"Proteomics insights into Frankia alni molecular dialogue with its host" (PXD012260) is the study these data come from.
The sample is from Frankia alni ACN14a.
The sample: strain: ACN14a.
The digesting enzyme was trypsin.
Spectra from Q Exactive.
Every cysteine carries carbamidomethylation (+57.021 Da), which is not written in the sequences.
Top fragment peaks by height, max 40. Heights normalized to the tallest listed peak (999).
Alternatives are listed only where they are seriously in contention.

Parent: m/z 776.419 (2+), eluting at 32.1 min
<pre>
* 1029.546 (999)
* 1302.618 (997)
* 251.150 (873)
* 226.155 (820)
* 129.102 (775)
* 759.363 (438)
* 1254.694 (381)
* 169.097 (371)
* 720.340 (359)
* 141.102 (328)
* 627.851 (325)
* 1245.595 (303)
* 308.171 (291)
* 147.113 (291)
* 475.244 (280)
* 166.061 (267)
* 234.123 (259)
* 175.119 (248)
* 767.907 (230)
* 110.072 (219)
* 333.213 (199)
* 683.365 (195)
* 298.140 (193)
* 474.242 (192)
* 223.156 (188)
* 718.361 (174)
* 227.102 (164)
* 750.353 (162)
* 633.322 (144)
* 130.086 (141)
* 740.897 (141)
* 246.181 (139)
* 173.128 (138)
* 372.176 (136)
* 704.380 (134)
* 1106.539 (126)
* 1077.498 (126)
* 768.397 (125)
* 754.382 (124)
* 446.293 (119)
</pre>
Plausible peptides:
1. APEPKPIDEELSVK [99%]
Modifications: none
Elemental formula: C69H114N16O24
Calculated monoisotopic mass: 1550.8192 Da
Bonds covered: 9 of 13
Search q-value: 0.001
Protein's organism: Frankia alni
Specificity: one end was not made by the enzyme
Peak annotations:
y1-H2O: 129.10
y1-NH3: 130.09
a2: 141.10
y1: 147.11
b2: 169.10
y2: 246.18
b3: 298.14
y3: 333.21
EEL internal: 372.18
y4: 446.29
y11(2+): 627.85
y12-H2O(2+): 683.37
y6: 704.38
y13(2+): 740.90
p-NH3(2+): 767.91
y9: 1029.55
b10: 1106.54
y11: 1254.69